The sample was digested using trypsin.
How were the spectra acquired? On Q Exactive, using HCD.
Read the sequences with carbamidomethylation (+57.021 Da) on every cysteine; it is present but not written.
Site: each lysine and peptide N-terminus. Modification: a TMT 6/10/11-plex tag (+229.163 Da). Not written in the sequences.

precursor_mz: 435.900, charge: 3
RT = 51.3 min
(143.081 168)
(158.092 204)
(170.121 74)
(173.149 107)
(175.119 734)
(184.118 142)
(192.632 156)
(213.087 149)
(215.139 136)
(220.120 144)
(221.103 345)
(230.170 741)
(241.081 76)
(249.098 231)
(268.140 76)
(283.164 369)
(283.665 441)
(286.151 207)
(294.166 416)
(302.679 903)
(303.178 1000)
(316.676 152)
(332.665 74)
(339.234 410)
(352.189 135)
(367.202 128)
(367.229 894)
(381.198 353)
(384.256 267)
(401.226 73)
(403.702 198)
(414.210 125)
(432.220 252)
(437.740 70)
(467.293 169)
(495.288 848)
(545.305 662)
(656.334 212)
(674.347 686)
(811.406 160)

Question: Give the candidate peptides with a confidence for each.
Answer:
1) HQHELEQR [99%]

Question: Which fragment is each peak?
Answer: 303.178 [y2], 367.229 [b1], 495.288 [b2], 230.170 [intact tag], 175.119 [y1], 674.347 [y5], 545.305 [y4], 339.234 [a1], 381.198 [b4^2], 432.220 [y3], 656.334 [y5-H2O], 286.151 [y2-NH3], 158.092 [y1-NH3], 467.293 [a2], 811.406 [y6], 316.676 [b3^2], 184.118 [b1^2], 414.210 [y3-H2O], 437.740 [b5^2]

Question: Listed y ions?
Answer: y1, y2, y3, y4, y5 and y6.

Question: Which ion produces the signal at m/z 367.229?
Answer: Ion: b1. m/z: 367.229. Corresponds to the first residue (H), charge 1+.

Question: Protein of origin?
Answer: Coiled-coil domain-containing protein 186 (CCDC186, Q7Z3E2), residues 887 to 894.

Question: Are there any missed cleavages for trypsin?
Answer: No, none.